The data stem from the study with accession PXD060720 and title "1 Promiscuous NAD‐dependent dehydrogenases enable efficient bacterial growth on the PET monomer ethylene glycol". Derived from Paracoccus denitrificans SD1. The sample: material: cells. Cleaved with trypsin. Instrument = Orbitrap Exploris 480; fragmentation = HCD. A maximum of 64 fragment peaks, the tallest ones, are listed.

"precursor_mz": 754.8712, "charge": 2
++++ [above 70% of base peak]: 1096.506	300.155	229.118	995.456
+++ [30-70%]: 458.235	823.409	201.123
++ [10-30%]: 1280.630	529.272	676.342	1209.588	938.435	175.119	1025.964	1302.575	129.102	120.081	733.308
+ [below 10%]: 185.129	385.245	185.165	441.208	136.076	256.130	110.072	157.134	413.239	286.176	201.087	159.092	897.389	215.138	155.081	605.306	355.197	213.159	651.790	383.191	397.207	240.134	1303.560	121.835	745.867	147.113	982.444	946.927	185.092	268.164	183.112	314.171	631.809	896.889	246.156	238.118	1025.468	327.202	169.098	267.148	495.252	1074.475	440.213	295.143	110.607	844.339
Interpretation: VEALTGDFFAPGER
Estimated confidence: secure
Formula: C68H101N17O22
Calculated monoisotopic mass: 1507.7307 Da
Intensity explained: 78%
Bond coverage: 10 of 13
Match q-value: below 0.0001
Protein: (Glutamate--ammonia-ligase) adenylyltransferase (Pden_2167, A1B415)
Protein positions: 425-438
Residues whose order the peaks leave open: V1-E2, P11-E13
Peak assignments:
120.081 → imm F
155.081 → int(PG)
157.134 → int(AL-CO)
169.098 → int(AP)
175.119 → y1
185.129 → int(AL)
201.087 → int(EA)
201.123 → a2
215.138 → int(LT)
229.118 → b2
267.148 → int(FF-CO)
268.164 → int(ALT-H2O)
286.176 → int(ALT)
295.143 → int(FF)
300.155 → b3
314.171 → int(EAL)
385.245 → a4
413.239 → b4
441.208 → y4-NH3
458.235 → y4
529.272 → y5
631.809 → y12-H2O++
676.342 → y6
745.867 → parent-H2O++
823.409 → y7
938.435 → y8
995.456 → y9
1096.506 → y10
1209.588 → y11
1280.630 → y12